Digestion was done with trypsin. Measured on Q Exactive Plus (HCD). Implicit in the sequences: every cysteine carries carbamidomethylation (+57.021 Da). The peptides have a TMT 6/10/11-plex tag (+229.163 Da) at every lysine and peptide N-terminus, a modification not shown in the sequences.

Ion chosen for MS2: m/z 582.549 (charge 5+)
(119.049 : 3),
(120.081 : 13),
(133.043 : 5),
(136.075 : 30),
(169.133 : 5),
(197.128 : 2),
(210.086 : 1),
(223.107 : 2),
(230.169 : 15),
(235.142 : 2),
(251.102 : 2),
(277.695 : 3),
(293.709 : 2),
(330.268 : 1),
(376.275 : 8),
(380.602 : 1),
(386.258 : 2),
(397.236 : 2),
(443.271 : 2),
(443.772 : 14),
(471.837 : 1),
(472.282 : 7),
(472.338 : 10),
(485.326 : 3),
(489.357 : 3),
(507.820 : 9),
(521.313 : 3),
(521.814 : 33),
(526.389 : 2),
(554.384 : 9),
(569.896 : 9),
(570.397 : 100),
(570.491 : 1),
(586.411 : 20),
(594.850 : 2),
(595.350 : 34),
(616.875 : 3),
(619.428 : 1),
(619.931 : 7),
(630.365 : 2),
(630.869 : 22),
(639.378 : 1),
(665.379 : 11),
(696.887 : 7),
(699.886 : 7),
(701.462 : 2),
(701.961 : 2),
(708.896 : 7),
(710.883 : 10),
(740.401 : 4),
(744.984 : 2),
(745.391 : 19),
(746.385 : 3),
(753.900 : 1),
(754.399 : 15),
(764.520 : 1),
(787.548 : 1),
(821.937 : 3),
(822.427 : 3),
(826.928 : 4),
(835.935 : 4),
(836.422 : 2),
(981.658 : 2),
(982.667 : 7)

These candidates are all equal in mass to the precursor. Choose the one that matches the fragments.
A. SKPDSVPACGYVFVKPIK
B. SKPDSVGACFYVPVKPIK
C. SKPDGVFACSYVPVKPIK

The peptide is SKPDGVFACSYVPVKPIK (C).

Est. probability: 0.99
Annotation: 120.08 = F immonium | 133.04 = C(cam) immonium | 136.08 = Y immonium | 169.13 = internal-VP-28 | 197.13 = internal-VP | 223.11 = internal-SY-28 | 230.17 = tag ion | 251.10 = internal-SY | 293.71 = y3^2+ | 376.28 = y1 | 380.60 = y6^3+ | 386.26 = b3^2+ | 443.77 = b4^2+ | 472.28 = b5^2+ | 472.34 = y4^2+ | 489.36 = y2 | 521.81 = b6^2+ | 554.38 = internal-PVK | 570.40 = y6^2+ | 586.41 = y3 | 595.35 = b7^2+ | 619.93 = y7^2+ | 630.87 = b8^2+ | 701.46 = y8^2+ | 701.96 = y8^2+ M+1 | 710.88 = b9^2+ | 744.98 = y9^2+ | 745.39 = b10-18^2+ | 754.40 = b10^2+ | 764.52 = internal-PVKPI | 826.93 = b11-18^2+ | 835.94 = b11^2+